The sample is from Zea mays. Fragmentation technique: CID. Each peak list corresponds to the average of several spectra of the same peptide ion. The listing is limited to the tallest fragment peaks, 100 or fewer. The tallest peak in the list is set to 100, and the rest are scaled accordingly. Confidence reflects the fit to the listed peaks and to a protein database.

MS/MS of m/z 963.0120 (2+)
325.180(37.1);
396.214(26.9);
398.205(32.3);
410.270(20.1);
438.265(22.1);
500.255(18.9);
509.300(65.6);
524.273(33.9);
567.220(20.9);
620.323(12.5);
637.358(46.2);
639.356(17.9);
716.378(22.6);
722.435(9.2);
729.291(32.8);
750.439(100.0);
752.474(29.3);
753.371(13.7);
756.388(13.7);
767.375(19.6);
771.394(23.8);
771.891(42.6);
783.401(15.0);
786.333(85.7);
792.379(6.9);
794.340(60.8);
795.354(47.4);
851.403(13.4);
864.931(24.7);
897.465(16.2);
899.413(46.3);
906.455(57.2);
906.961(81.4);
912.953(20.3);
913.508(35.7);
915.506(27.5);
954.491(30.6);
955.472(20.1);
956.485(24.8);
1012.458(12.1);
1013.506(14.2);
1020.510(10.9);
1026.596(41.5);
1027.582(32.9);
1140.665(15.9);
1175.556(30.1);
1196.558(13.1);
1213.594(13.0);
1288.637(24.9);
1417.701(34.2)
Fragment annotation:
b3	325.180
internal PNLA	396.214
a4	410.270
b4	438.265
b5	509.300
internal PNLAQ	524.273
b6	637.358
b7	750.439
y6	786.333
y7	899.413
y15(2+)	906.455
y15(2+) M+1	906.961
b8	913.508
parent-17(2+)	954.491
y9	1175.556
y10	1288.637
Candidate: IPNLAQIYLIGFYDER (99%)
Modifications: none
Calculated mass: 1924.0094 Da
Bond coverage: 9 of 15